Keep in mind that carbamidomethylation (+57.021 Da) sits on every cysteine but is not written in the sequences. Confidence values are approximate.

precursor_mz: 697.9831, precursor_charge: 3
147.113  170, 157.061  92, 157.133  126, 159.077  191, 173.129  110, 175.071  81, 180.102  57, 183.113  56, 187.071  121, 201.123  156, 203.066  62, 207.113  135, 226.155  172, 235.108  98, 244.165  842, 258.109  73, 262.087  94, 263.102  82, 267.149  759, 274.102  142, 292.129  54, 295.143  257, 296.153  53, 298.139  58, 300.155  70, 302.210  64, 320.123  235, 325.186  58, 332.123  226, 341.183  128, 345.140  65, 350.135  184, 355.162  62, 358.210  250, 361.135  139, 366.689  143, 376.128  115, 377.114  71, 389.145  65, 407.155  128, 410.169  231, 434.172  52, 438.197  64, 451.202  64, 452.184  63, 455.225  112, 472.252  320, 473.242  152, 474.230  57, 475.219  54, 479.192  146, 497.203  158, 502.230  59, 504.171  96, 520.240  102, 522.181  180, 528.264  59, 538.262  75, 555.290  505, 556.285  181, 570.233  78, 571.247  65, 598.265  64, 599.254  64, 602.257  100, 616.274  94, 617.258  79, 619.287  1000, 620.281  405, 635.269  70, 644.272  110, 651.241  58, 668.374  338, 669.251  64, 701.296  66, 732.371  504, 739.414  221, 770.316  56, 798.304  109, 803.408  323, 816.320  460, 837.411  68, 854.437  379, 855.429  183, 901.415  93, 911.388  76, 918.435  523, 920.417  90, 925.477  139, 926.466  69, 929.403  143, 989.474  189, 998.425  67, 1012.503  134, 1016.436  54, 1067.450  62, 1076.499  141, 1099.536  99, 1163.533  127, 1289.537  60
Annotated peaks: 147.113 is y1 +K; 244.165 is y2 +P; 358.210 is y3 +N; 472.252 is y4 +N; 619.287 is y5 +M(+15.99); 732.371 is y6 +I; 366.689 is y6^2; 803.408 is y7 +A; 918.435 is y8 +D; 989.474 is y9 +A; 1076.499 is y10 +S; 1163.533 is y11 +S; 295.143 is b2 +FF; 410.169 is b3 +D; 497.203 is b4 +S; 644.272 is b5 +F; 701.296 is b6 +G; 816.320 is b7 +D; 929.403 is b8 +L; 1016.436 is b9 +S; 1289.537 is b12 +SAD; 226.155 is y2-H2O; 341.183 is y3-NH3; 455.225 is y4-NH3; 555.290 is y5-CH4SO; 602.257 is y5-NH3; 668.374 is y6-CH4SO; 739.414 is y7-CH4SO; 854.437 is y8-CH4SO; 901.415 is y8-NH3; 925.477 is y9-CH4SO; 1012.503 is y10-CH4SO; 1099.536 is y11-CH4SO; 479.192 is b4-H2O; 798.304 is b7-H2O; 911.388 is b8-H2O; 998.425 is b9-H2O; 267.149 is a2; 616.274 is a5; 157.061 is int. SS-H2O; 159.077 is int. SA; 173.129 is int. LS-CO; 175.071 is int. SS; 183.113 is int. LS-H2O; 187.071 is int. AD; 201.123 is int. LS; 203.066 is int. DS; 207.113 is int. SF-CO; 235.108 is int. SF; 258.109 is int. ADA; 262.087 is int. M(+15.99)N; 263.102 is int. FD; 274.102 is int. SAD; 292.129 is int. SFG; 300.155 is int. DAI; 320.123 is int. FGD; 332.123 is int. FDS-H2O; 345.140 is int. SADA; 350.135 is int. FDS; 361.135 is int. SSAD; 376.128 is int. M(+15.99)NN; 407.155 is int. DSFG
Sequence: FFDSFGDLSSADAIM(+15.99)NNPK (near certain)
Elemental formula: C92H134N22O32S; Monoisotopic mass: 2090.9255 Da; Precursor error: +0.9 ppm; Matched intensity: 79%; Bond coverage: 17 of 18

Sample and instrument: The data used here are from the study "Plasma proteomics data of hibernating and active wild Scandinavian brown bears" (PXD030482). Origin (species): Ursus arctos arctos. The sample: material: blood plasma (EDTA); extract: 50K MWCO filter permeate. Proteolysis was carried out with trypsin. The mass spectrometer used was Q Exactive HF, with HCD as the fragmentation method.